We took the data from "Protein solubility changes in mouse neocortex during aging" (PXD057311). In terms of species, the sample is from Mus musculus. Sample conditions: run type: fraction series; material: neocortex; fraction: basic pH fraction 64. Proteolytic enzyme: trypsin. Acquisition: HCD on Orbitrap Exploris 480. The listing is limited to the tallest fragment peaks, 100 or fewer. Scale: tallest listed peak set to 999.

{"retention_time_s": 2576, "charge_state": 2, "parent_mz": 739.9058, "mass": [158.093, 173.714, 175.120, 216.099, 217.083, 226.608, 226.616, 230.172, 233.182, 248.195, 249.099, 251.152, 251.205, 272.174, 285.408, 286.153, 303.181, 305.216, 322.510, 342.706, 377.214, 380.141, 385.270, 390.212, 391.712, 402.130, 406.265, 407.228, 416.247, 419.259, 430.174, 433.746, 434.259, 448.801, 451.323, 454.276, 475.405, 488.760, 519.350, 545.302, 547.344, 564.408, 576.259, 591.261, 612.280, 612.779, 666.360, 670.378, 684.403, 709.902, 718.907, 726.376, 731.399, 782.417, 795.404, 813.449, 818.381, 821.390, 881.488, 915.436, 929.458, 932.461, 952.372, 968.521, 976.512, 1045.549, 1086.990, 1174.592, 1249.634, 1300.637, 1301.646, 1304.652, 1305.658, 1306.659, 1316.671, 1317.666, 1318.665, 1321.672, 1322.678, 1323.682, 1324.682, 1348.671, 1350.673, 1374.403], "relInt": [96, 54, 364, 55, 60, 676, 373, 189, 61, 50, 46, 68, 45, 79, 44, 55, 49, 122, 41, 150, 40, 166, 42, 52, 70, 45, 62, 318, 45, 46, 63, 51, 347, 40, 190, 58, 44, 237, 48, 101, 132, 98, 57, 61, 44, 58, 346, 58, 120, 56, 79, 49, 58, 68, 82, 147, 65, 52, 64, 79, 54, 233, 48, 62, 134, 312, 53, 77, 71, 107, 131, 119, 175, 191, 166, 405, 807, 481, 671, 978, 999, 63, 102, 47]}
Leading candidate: (+304.21)-EIHEYLSQR
Probability correct: 99%
Next best: none
Precursor error: +8.2 ppm | Share of listed intensity explained: 27% | Bond coverage: 8 of 8 | From protein: Ubiquitin carboxyl-terminal hydrolase 32 (Usp32, F8VPZ3) | Residues: 650-658 | Species: Mus musculus
Peak identities: y1+ 175.120, y2+ 303.181, y3+ 390.212, y5+ 666.360, y6+ 795.404, y7+ 932.461, y8+ 1045.549, b1+ 434.259, b2+ 547.344, b3+ 684.403, b4+ 813.449, b4++ 407.228, b5+ 976.512, b5++ 488.760, b6++ 545.302, y1-NH3+ 158.093, y2-NH3+ 286.153, y7-NH3+ 915.436, a1+ 406.265, a2+ 519.350, HEY internal 430.174, whole tag 305.216